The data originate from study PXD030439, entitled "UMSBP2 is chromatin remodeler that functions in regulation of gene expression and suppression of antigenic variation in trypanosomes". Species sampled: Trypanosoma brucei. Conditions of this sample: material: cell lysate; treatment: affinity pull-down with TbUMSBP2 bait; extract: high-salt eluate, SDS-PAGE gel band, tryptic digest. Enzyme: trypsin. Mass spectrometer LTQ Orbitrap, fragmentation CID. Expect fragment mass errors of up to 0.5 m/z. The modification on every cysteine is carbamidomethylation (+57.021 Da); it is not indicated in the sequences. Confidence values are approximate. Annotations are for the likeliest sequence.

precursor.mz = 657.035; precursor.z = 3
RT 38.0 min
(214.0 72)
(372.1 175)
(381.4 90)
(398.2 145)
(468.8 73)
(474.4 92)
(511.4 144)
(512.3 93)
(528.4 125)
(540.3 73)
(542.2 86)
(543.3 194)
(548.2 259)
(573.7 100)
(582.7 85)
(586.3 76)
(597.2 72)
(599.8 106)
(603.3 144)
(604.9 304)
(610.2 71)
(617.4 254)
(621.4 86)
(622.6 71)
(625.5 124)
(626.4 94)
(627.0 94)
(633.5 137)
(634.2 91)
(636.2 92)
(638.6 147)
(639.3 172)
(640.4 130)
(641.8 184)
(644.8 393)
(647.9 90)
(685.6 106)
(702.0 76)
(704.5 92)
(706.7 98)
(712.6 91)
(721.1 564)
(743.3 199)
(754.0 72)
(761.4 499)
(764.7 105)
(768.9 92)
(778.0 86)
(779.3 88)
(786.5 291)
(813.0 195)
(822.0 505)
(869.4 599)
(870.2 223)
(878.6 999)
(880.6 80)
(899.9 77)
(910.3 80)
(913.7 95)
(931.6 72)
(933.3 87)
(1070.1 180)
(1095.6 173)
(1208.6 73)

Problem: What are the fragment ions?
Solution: b2 214.0; b4 398.2; y4 474.4; b5 511.4; y5 603.3; b13^2 604.9; y12^2 622.6; b14^2 633.5; y6 704.5; y15-H2O^2 721.1; y7-H2O 743.3; y7 761.4; b9-H2O 779.3; y16^2 786.5; y17^2 822.0; y18-H2O^2 869.4; y18^2 878.6; b10 910.3; y9 931.6; b12 1095.6; b13 1208.6

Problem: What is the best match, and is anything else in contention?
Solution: NVLAIASGALKGLGTENNAR, very high, 99%